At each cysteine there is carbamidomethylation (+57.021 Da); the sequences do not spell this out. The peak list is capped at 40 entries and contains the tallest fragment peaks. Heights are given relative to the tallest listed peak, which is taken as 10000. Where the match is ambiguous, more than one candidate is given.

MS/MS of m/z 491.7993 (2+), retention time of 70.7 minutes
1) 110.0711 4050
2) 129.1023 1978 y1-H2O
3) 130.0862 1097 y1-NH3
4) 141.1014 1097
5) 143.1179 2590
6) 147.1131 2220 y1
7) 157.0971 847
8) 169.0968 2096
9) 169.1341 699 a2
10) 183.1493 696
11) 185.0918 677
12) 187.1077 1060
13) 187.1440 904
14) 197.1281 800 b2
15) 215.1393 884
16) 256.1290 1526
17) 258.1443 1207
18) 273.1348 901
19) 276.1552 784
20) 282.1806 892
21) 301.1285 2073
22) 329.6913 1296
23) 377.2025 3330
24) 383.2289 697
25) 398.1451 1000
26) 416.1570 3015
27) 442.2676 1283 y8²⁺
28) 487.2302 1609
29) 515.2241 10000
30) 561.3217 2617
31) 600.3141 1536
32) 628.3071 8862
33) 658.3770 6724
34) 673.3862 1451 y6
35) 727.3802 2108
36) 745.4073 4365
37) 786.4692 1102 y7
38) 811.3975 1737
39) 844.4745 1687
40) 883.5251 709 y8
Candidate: VPLEVALNK (90%)
Mods: none
Elemental formula: C45H79N11O13
Calculated mass: 981.5859 Da
Error: -1.9 ppm
Bond coverage: 4 of 8
Observed mass: 981.584 Da
Residues the ladder does not order: E4-N8
Likely also present: HYDVIVSPAITEK, 3+, precursor 491.26. Ions: 276.1552 y2, 301.1285 b2, 377.2025 y3, 416.1570 b3, 515.2241 b4, 561.3217 y5, 628.3071 b5, 658.3770 y6, 727.3802 b6, 745.4073 y7, 844.4745 y8

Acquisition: enzyme=trypsin. The peptide ions were fragmented by HCD; the mass spectrometer was Orbitrap Exploris 480.